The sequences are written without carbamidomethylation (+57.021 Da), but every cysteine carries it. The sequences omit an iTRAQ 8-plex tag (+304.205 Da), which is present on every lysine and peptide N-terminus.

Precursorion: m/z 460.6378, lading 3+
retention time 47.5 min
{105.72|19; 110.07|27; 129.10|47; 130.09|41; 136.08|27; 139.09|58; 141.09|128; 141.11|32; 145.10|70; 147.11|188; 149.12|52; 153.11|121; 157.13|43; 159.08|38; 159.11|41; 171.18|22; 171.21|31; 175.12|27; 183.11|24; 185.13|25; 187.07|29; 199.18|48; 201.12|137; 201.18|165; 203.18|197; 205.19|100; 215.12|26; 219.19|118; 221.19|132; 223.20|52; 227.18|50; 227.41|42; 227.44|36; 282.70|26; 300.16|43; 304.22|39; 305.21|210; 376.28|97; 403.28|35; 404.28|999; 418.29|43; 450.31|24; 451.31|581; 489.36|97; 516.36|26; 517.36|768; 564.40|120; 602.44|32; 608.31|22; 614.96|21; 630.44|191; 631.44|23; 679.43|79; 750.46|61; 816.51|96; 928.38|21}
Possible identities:
1. VLLADLK	fair
2. VILADLK	speculative
Neutral mass: 1378.892 Da
Peak annotations for the leading candidate:
451.31 y1
564.40 y2
282.70 y2^2
679.43 y3
750.46 y4
404.28 b1
517.36 b2
630.44 b3
816.51 b5
376.28 a1
489.36 a2
602.44 a3
157.13 int(LA-CO)
159.08 int(AD-CO)
185.13 int(LA)
187.07 int(AD)
199.18 int(LL-CO)
227.18 int(LL)
300.16 int(LAD)

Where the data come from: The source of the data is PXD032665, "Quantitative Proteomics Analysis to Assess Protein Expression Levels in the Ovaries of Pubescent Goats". The analysed material came from Capra hircus. Experimental condition: strain: Anhui white goat; material: ovary; itraq mix: prepubertal and pubertal ovaries. The digestion used trypsin. Which instrument? Q Exactive HF.